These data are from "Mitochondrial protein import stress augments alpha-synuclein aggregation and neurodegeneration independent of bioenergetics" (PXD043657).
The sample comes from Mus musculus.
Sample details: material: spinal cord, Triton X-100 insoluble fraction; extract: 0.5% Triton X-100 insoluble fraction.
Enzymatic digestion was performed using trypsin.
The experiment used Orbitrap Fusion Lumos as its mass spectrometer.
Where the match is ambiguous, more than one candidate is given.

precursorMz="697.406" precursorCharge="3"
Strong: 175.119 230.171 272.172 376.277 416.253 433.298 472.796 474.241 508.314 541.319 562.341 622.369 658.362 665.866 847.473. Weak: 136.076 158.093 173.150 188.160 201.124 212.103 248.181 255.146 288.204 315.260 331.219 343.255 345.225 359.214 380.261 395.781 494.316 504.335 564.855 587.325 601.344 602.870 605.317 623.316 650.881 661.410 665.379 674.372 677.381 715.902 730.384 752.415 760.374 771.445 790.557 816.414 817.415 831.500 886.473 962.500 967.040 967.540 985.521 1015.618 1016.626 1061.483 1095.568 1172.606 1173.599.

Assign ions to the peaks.
mz,ion
416.253,b3²⁺
230.171,intact tag
376.277,y1
508.314,b5²⁺
433.298,y2
562.341,y3
847.473,y6
472.796,b4²⁺
622.369,b7²⁺
831.500,b3
661.410,y4
962.500,y7
1016.626,b5 M+1
564.855,b6²⁺
650.881,b8²⁺
1015.618,b5

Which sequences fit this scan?
* [TMT6plex]-K[TMT6plex]EDIAIN[Deamidated]GEVEGK[TMT6plex]	99%

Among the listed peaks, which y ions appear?
y1, y2, y3, y4, y6 and y7.

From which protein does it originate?
Neurofilament medium polypeptide (Nefm, P08553), residues 729 to 741.